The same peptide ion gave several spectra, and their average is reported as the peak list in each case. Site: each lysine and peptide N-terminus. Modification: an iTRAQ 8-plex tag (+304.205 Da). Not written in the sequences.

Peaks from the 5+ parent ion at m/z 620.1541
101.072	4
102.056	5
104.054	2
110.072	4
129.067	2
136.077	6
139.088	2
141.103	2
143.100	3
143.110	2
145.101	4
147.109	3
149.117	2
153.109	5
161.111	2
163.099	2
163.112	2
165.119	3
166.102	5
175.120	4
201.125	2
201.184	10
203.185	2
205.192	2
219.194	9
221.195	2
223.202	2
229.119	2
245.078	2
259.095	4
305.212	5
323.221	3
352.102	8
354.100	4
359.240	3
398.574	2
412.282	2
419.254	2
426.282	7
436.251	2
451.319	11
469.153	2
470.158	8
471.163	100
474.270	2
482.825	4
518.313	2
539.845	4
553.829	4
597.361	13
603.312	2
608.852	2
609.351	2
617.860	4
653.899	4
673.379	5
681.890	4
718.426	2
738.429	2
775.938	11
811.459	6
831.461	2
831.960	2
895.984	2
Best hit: NKLNDLEDALQQAKEDLAR, very high, 99%
PTMs: only the fixed ones; Calculated monoisotopic mass: 3095.7343 Da; Intensity explained: 32%; Backbone bonds with an ion: 17 of 18
Explained peaks:
* 101.072 = imm Q
* 102.056 = imm E
* 175.120 = y1
* 305.212 = intact tag
* 359.240 = y3
* 419.254 = b1
* 426.282 = b2^2+
* 474.270 = y4
* 482.825 = b3^2+
* 518.313 = y6^2+
* 539.845 = b4^2+
* 553.829 = y7^2+
* 597.361 = b5^2+
* 603.312 = y5
* 608.852 = y8-H2O^2+
* 609.351 = y8-NH3^2+
* 617.860 = y8^2+
* 653.899 = b6^2+
* 673.379 = y9-NH3^2+
* 681.890 = y9^2+
* 718.426 = b7^2+
* 738.429 = y10^2+
* 775.938 = b8^2+
* 811.459 = b9^2+
* 831.461 = y12^2+
* 831.960 = y12^2+ iso1
* 895.984 = y13^2+

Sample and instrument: This sample is of Escherichia coli origin. Acquired with HCD fragmentation.